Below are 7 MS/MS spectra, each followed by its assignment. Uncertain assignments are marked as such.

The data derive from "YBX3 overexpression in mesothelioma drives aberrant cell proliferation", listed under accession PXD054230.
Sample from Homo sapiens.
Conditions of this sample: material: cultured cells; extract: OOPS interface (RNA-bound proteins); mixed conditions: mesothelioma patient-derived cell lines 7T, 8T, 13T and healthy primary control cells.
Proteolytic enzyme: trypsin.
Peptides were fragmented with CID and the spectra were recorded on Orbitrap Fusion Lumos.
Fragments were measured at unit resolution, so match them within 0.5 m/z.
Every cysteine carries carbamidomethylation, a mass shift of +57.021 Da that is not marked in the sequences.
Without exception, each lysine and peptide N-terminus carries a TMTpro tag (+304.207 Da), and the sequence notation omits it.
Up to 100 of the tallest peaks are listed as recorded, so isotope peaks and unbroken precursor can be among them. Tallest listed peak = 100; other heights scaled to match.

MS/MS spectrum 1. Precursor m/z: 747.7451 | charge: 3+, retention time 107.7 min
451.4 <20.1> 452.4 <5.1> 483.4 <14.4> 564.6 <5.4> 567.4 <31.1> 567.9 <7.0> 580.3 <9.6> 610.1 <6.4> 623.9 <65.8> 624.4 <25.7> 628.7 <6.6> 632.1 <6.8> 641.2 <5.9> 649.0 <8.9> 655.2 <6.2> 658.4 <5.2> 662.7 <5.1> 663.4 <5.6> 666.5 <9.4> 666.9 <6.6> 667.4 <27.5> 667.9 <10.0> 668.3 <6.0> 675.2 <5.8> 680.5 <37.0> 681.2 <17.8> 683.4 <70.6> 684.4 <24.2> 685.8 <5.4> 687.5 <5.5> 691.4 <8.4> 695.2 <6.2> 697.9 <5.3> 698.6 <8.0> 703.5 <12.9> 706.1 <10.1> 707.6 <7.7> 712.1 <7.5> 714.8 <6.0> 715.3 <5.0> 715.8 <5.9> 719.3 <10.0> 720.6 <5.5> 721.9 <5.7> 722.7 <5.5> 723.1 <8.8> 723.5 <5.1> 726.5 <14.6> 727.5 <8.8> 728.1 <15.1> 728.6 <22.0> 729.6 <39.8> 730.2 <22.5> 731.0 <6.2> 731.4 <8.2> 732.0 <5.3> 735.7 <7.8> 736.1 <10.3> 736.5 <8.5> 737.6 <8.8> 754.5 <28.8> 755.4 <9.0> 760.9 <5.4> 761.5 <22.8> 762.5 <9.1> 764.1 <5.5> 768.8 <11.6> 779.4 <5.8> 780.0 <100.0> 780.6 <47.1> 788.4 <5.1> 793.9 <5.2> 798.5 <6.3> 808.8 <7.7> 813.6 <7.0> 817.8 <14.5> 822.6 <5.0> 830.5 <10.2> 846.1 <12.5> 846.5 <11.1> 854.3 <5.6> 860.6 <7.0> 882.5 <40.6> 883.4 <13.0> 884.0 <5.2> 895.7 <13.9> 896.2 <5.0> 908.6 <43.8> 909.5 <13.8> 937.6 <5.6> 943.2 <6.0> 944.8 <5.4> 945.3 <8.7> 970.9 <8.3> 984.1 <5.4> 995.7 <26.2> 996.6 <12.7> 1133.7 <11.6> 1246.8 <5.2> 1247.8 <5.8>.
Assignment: N[Deamidated]EIVFPAGILQAPFYTR
How sure: 0.98
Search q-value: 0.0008
From protein: Endothelin-converting enzyme 1 (ECE1, P42892)
Location: 574-590
Assigned peaks: [(780.0, "b12++"), (683.4, "y5"), (623.9, "b9++"), (908.6, "b5"), (882.5, "y7"), (680.5, "b10++"), (567.4, "b8++"), (754.5, "y6"), (667.4, "y12++"), (995.7, "y8"), (684.4, "y5 isotope"), (761.5, "b4"), (909.5, "b5 isotope"), (883.4, "y7 isotope"), (996.6, "y8 isotope"), (1133.7, "b8"), (762.5, "b4 isotope"), (755.4, "y6 isotope"), (1246.8, "b9")]

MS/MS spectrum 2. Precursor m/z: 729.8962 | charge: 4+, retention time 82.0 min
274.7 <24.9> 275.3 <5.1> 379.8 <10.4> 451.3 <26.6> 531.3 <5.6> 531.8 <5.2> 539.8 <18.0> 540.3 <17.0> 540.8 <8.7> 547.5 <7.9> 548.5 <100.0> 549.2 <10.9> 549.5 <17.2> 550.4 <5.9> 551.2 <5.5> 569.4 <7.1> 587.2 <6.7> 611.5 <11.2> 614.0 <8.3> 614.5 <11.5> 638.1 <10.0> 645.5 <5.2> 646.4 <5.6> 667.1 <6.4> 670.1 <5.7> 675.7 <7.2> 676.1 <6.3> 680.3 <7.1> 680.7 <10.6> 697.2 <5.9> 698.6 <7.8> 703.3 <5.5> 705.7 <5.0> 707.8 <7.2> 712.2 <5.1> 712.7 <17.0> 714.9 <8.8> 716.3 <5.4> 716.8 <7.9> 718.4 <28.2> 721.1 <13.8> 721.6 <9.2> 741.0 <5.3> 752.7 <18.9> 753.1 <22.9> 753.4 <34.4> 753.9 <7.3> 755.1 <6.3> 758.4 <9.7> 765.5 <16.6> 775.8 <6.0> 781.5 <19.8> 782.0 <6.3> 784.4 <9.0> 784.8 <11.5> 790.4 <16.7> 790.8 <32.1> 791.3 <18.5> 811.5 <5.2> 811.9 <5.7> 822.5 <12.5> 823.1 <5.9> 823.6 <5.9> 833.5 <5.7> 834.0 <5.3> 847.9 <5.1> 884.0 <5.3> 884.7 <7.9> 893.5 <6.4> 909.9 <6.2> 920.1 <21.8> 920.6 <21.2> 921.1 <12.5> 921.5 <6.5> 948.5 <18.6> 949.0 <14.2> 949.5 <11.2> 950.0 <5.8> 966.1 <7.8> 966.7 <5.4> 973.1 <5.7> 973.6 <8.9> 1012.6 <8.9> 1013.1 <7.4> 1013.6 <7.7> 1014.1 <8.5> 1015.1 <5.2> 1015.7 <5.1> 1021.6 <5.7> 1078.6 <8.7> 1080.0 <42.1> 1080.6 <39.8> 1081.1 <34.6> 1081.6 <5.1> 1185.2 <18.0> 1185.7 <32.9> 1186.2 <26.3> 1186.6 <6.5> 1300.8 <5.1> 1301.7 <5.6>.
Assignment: YTPVQQGPVGVNVTYGGDPIPK with a sodium ion in place of a proton (+21.982 Da) (unlocalised)
How sure: 0.40
Assigned peaks: [(548.5, "y2"), (1080.0, "b18++"), (451.3, "y1"), (274.7, "y2++"), (920.1, "y15++"), (948.5, "y16++"), (1185.2, "b20++"), (765.5, "b4"), (379.8, "y4++"), (758.4, "y4"), (1012.6, "y17++"), (1078.6, "b7"), (569.4, "b2"), (893.5, "b5"), (1021.6, "b6")]

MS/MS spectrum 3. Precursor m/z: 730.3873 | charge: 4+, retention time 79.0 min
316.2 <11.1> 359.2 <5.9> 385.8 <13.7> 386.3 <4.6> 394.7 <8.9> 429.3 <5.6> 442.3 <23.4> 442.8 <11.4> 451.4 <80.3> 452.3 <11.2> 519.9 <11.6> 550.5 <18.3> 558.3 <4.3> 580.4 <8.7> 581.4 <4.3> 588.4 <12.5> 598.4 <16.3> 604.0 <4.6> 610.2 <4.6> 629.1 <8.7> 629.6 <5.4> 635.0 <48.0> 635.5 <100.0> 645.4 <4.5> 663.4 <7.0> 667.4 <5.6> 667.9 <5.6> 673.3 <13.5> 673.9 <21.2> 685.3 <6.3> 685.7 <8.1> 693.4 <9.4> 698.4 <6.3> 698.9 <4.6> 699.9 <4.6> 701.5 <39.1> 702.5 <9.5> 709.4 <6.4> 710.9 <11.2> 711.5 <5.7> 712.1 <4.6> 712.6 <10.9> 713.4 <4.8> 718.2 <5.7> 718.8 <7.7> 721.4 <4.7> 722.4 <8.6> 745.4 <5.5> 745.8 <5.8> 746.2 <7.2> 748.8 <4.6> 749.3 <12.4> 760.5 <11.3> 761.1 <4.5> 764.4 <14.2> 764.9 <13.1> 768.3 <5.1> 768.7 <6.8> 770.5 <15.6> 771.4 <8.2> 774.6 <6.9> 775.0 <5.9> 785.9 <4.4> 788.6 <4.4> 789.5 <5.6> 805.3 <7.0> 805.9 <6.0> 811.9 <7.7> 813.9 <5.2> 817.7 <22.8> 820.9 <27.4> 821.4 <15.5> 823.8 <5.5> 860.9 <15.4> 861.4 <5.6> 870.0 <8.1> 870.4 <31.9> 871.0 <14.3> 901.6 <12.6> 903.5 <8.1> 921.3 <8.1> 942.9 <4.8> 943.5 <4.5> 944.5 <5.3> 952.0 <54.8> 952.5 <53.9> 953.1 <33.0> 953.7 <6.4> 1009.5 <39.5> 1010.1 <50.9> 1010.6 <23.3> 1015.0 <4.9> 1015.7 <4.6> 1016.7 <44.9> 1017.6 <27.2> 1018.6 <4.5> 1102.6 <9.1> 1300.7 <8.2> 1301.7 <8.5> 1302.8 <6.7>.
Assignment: SPVISIDPPSSTVQQGQDASFK with a sodium ion in place of a proton (+21.982 Da); the site is not settled
How sure: 0.90
From protein: Basement membrane-specific heparan sulfate proteoglycan core protein (HSPG2, P98160)
Location: 3021-3042
Assigned peaks: [(451.4, "y1"), (952.0, "y15++"), (1016.7, "b7"), (1009.5, "y16++"), (701.5, "b4"), (1017.6, "b7 isotope"), (598.4, "y2"), (770.5, "b5-H2O"), (901.6, "b6"), (588.4, "b3"), (452.3, "y1 isotope"), (702.5, "b4 isotope"), (580.4, "y2-H2O"), (771.4, "b5-H2O isotope"), (903.5, "y14++"), (921.3, "b15++"), (788.6, "b5")]

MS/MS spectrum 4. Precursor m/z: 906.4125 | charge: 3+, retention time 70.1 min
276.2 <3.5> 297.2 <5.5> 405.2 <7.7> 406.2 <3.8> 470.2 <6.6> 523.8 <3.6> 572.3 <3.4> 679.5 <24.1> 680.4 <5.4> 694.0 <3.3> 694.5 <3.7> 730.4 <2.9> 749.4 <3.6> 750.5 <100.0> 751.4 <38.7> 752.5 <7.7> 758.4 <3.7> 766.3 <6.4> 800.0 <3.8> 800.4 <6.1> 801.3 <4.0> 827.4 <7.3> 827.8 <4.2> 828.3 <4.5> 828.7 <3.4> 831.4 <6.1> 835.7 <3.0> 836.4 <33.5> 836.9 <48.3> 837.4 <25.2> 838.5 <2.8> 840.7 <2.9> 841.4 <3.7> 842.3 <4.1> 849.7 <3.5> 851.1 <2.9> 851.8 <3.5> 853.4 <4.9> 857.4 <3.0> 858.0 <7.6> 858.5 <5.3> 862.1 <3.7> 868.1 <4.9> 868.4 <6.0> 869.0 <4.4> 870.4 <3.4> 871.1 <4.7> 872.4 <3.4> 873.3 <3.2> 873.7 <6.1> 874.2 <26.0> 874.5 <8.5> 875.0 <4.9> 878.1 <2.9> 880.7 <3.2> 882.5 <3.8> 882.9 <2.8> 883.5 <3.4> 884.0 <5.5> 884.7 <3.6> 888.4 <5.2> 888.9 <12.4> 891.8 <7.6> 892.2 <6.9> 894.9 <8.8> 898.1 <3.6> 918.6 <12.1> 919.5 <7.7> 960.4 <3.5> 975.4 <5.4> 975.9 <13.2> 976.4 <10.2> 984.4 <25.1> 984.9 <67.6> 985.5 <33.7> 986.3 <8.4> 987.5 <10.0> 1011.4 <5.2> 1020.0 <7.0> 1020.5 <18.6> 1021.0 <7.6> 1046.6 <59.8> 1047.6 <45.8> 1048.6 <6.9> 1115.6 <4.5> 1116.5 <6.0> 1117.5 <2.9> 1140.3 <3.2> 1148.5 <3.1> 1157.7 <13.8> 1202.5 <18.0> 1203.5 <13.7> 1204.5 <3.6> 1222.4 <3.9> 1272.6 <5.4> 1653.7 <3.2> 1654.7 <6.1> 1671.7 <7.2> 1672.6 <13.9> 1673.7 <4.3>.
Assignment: SSTVAPAQPDGAESEWT[Phospho]DVETR
How sure: 0.85
Other contenders: SSTVAPAQPDGAESEWTDVET[Phospho]R [0.05]
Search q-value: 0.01
From protein: Kinesin-like protein KIF23 (KIF23, Q02241)
Location: 911-932
Assigned peaks, taking the likeliest candidate: [(750.5, "b5"), (1046.6, "b8"), (1047.6, "b8 isotope"), (751.4, "b5 isotope"), (836.4, "y14++"), (874.2, "parent-H3PO4+++"), (984.4, "y17++"), (679.5, "b4"), (1202.5, "y9"), (1203.5, "y9 isotope"), (975.9, "y17-NH3++ or y17-H2O++"), (918.6, "b7"), (919.5, "b7 isotope"), (405.2, "y3"), (1671.7, "y14"), (1020.0, "y18++"), (800.4, "y6"), (680.4, "b4 isotope"), (888.4, "y7-H3PO4"), (801.3, "y6 isotope"), (758.4, "b13++"), (276.2, "y2"), (1653.7, "y14-H2O"), (730.4, "y12++")]

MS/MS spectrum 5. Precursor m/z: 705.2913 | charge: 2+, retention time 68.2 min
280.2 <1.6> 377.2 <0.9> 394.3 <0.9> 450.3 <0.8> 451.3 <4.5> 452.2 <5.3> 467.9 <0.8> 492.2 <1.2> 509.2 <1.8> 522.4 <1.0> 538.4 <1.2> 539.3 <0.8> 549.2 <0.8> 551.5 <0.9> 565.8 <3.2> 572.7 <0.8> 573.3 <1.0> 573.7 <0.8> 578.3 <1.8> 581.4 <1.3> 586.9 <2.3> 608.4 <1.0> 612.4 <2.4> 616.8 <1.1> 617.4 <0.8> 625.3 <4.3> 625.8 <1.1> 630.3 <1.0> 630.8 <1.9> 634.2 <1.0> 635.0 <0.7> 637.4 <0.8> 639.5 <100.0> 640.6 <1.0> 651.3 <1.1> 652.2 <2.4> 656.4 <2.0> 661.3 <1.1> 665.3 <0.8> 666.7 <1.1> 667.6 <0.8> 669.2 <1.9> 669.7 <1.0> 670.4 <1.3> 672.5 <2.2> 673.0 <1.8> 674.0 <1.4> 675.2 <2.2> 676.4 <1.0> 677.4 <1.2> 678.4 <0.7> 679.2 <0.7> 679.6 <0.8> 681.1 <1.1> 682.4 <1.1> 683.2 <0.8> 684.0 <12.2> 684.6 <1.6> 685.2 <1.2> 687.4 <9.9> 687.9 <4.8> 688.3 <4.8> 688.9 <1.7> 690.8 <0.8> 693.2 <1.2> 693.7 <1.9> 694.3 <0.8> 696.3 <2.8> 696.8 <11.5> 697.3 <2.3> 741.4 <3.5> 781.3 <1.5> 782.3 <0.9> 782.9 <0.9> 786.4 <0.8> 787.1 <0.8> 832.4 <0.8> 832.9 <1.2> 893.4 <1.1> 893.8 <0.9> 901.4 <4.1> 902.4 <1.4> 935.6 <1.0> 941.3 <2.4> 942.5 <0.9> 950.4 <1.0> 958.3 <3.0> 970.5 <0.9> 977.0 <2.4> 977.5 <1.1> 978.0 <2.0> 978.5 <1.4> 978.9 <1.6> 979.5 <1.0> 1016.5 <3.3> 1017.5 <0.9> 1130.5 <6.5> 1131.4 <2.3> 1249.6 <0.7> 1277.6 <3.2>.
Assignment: FCECDNFN
How sure: 0.99
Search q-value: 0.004
From protein: Integrin beta-1 (ITGB1, P05556)
Location: 552-559
Assigned peaks: [(1130.5, "b6"), (452.2, "b1"), (901.4, "b4"), (741.4, "b3"), (1016.5, "b5"), (1277.6, "b7"), (958.3, "y7"), (696.3, "parent-H2O++"), (612.4, "b2"), (941.3, "y7-NH3"), (652.2, "y5-NH3"), (1131.4, "b6 isotope"), (902.4, "b4 isotope"), (1017.5, "b5 isotope"), (942.5, "y7-NH3 isotope")]

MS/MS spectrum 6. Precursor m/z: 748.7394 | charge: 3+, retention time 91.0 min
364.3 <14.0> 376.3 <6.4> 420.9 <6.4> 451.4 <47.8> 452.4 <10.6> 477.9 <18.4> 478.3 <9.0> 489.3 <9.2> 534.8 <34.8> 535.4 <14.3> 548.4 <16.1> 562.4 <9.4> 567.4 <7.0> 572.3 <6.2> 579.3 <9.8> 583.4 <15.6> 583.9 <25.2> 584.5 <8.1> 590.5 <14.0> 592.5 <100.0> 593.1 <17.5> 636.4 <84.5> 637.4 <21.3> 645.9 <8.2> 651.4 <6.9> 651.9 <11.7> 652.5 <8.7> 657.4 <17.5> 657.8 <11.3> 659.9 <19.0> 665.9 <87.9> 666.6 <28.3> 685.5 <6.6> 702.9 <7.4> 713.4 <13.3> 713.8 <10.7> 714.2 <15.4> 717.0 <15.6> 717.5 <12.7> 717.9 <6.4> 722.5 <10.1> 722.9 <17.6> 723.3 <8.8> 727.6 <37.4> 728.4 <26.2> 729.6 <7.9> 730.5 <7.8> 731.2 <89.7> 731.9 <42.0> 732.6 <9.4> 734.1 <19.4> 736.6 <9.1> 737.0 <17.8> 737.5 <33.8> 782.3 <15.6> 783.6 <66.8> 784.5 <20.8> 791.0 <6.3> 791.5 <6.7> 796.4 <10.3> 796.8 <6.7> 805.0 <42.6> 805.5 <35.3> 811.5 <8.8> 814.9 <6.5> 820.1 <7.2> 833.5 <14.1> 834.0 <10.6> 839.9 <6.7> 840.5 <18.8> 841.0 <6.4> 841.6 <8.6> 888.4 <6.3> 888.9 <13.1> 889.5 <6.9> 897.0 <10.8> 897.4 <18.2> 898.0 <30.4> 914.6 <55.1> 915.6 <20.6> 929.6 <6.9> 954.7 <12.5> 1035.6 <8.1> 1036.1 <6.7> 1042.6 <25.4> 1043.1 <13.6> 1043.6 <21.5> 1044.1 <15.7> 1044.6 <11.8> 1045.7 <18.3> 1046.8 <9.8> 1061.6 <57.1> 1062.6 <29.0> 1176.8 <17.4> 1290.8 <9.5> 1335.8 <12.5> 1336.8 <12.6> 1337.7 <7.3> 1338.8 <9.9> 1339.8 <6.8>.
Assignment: AITHLNNN[Deamidated]FMFGQK
How sure: 0.90
Other contenders: AITHLNN[Deamidated]NFMFGQK [0.10]
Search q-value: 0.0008
From protein: Heterogeneous nuclear ribonucleoprotein L (HNRNPL, P14866)
Location: 435-448
Assigned peaks, taking the likeliest candidate: [(592.5, "b8++"), (731.2, "b10++"), (665.9, "b9++"), (636.4, "y3"), (783.6, "y4"), (1061.6, "y6"), (914.6, "y5"), (451.4, "y1"), (805.0, "b11++"), (727.6, "b4"), (534.8, "b7++"), (1062.6, "y6 isotope"), (637.4, "y3 isotope"), (784.5, "y4 isotope"), (915.6, "y5 isotope"), (840.5, "b5"), (477.9, "b6++"), (1176.8, "y7"), (583.4, "b8-H2O++"), (833.5, "b12++"), (364.3, "b4++"), (590.5, "b3"), (954.7, "b6"), (452.4, "y1 isotope"), (722.5, "b10-H2O++"), (1290.8, "y8"), (562.4, "y2-NH3 or a3"), (489.3, "b2"), (645.9, "y8++"), (702.9, "y9++"), (420.9, "b5++"), (376.3, "b1")]

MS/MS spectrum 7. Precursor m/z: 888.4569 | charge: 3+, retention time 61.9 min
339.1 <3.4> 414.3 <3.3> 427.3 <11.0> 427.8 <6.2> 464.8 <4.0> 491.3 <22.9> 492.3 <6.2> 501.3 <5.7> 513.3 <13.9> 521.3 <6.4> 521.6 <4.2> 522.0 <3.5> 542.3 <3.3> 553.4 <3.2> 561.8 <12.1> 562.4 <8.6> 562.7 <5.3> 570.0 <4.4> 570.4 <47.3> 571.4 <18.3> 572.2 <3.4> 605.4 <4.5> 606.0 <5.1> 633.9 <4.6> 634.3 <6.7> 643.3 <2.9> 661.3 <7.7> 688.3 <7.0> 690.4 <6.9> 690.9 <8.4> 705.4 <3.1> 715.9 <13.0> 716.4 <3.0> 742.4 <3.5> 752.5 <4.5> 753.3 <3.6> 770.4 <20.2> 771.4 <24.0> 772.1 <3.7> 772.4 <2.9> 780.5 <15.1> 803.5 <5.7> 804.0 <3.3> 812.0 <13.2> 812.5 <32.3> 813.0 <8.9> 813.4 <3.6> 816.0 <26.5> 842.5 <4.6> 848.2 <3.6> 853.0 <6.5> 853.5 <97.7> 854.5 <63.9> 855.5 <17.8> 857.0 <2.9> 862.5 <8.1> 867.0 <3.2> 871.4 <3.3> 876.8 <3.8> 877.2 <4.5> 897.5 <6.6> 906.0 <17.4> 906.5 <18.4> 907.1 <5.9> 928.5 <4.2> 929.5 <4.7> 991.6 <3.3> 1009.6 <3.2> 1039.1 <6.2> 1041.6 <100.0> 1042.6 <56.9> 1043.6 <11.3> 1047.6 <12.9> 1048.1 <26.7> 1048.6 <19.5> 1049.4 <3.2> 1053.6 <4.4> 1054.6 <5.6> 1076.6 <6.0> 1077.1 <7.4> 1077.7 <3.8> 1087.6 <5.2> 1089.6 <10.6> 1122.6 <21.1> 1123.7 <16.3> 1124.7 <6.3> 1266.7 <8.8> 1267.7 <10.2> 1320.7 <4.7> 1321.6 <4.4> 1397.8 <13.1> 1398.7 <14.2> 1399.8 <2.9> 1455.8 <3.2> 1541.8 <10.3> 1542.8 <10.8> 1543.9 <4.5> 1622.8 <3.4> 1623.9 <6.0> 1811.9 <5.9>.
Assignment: GEP[Oxidation]GPP[Oxidation]GLP[Oxidation]GSVGSP[Oxidation]GVP[Oxidation]GIGPP[Oxidation]GAR
How sure: 0.35
Assigned peaks: [(1041.6, "b8"), (853.5, "y9"), (854.5, "y9 isotope"), (1042.6, "b8 isotope"), (570.4, "y6"), (771.4, "b14++"), (491.3, "b2"), (1122.6, "y12"), (571.4, "y6 isotope"), (906.0, "b17++"), (1123.7, "y12 isotope"), (1398.7, "b12 isotope"), (513.3, "y5"), (812.0, "y18++"), (1397.8, "b12"), (1047.6, "b20++"), (561.8, "y12++"), (427.3, "y9++"), (1542.8, "b14 isotope"), (1541.8, "b14"), (1266.7, "y14"), (661.3, "b4"), (492.3, "b2 isotope"), (633.9, "y14++"), (605.4, "y13++"), (928.5, "b7"), (1622.8, "y18"), (871.4, "b6"), (1009.6, "y11"), (643.3, "b4-H2O")]